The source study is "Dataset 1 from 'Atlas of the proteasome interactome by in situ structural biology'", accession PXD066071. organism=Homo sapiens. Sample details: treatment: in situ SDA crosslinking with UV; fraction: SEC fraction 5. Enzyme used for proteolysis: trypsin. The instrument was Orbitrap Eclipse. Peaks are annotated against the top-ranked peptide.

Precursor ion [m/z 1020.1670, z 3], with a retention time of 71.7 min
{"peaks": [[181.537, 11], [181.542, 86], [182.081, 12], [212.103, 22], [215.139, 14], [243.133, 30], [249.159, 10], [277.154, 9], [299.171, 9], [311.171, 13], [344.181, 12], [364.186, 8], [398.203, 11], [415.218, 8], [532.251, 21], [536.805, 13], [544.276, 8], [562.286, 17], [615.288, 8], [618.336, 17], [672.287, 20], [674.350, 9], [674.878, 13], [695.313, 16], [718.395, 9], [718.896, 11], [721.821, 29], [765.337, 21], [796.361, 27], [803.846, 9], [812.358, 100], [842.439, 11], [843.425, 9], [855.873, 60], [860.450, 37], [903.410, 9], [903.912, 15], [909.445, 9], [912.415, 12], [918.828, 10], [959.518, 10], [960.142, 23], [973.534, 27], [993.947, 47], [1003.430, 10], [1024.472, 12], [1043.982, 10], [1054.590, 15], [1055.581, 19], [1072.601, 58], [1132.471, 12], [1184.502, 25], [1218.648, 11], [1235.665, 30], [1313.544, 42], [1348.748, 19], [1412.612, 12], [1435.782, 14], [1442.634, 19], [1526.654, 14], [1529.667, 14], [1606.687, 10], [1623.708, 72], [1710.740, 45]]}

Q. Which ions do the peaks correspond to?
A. 182.081 -> y(1) +Y, 532.251 -> y(4) +HNV, 695.313 -> y(5) +Y, 796.361 -> y(6) +T, 909.445 -> y(7) +L, 1024.472 -> y(8) +D, 1184.502 -> y(9) +C(cam), 1313.544 -> y(10) +E, 1412.612 -> y(11) +V, 1526.654 -> y(12) +N, 1623.708 -> y(13) +P, 812.358 -> y(13)++, 1710.740 -> y(14) +S, 855.873 -> y(14)++, 912.415 -> y(15)++ +L, 993.947 -> y(16)++ +Y, 243.133 -> b(2) +IE, 344.181 -> b(3) +T, 415.218 -> b(4) +A, 562.286 -> b(5) +F, 860.450 -> b(8) +LNA, 973.534 -> b(9) +L, 1072.601 -> b(10) +V, 1235.665 -> b(11) +Y, 1348.748 -> b(12) +L, 1435.782 -> b(13) +S, 1606.687 -> y(13)-NH3, 803.846 -> y(13)-NH3++, 903.410 -> y(15)-H2O++, 544.276 -> b(5)-H2O, 842.439 -> b(8)-H2O, 843.425 -> b(8)-NH3, 1054.590 -> b(10)-H2O, 1055.581 -> b(10)-NH3, 1218.648 -> b(11)-NH3, 215.139 -> a(2), 212.103 -> internal PN, 249.159 -> internal YL-CO, 277.154 -> internal YL, 299.171 -> internal LNA, 311.171 -> internal PNV, 364.186 -> internal YLS, 398.203 -> internal SPNV, 903.912 -> y(15)-H2O++ M+1

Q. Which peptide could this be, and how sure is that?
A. IETAFLNALVYLSPNVEC(cam)DLTYHNVY 99%

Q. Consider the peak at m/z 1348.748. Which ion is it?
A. That peak, m/z 1348.748, is b(12): the first 12 residues (IETAFLNALVYL), charge 1+.